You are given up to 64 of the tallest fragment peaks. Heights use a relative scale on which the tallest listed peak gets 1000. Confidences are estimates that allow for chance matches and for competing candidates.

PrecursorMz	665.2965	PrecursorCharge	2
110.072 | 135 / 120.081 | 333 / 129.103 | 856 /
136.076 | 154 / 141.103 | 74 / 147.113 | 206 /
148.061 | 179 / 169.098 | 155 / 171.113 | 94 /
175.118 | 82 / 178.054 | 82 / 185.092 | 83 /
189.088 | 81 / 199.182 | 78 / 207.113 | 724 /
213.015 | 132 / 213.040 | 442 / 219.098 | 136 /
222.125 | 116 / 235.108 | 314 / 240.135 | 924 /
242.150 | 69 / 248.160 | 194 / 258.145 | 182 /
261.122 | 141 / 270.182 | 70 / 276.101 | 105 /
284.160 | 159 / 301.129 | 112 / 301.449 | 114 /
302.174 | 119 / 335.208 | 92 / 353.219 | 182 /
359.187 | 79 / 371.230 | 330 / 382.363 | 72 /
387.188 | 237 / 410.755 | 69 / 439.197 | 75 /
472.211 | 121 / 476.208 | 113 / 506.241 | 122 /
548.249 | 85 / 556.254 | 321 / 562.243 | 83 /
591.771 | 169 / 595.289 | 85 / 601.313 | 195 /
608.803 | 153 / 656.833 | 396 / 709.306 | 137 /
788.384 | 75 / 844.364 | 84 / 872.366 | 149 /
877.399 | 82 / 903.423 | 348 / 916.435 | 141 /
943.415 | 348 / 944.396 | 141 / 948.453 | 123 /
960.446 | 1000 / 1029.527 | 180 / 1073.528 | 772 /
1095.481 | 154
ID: SFFESHHAPAAE
Certainty: firm
Lower-ranked matches: none in contention
Molecular formula: C60H80N16O19 | Intensity explained: 33% | Bond coverage: 6 of 11 | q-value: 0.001 | Observed mass: 1328.578 Da | Termini: one end was not made by the enzyme | Residues whose order the peaks leave open: S1-F2, F3-H6, P9-A10
Labelled peaks: imm. H = 110.072, imm. F = 120.081, y1 = 148.061, a2 = 207.113, y2 = 219.098, b2 = 235.108, int(APA) = 240.135, y4 = 387.188, b8^2 = 472.211, y10^2 = 548.249, b10^2 = 556.254, b11^2 = 591.771, y6 = 595.289, b7 = 872.366, b8 = 943.415, y10 = 1095.481

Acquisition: The sample analysed here came from Danio rerio. Sample details: material: gastrointestinal tract. Proteins were cut into peptides with trypsin. MS instrument: Q Exactive HF | fragmentation: HCD.